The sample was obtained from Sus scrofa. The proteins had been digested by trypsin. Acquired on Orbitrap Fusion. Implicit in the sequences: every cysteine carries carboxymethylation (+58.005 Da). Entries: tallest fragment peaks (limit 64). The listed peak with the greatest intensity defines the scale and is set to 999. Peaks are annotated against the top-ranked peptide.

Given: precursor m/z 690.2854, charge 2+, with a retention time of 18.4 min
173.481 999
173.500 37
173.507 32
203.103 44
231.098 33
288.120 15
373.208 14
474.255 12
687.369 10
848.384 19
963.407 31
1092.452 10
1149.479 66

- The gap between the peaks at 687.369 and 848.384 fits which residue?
  Here the gap is 161.015, a match for cysteine (C) with carboxymethylation with its residue mass of 161.015.

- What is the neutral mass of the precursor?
  1378.556 Da, which is the difference m/z − 1.00728 multiplied by 2.

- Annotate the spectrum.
  373.21 = y3, 474.26 = y4, 687.37 = y6, 848.38 = y7, 963.41 = y8, 1092.45 = y9, 1149.48 = y10, 231.10 = b2, 288.12 = b3, 203.10 = a2

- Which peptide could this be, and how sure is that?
  TEGEN[Deamidated]CVNTPEK
P(correct): 99%

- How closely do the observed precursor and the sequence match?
  Calculation gives m/z 690.2852, hence an error of +0.3 ppm.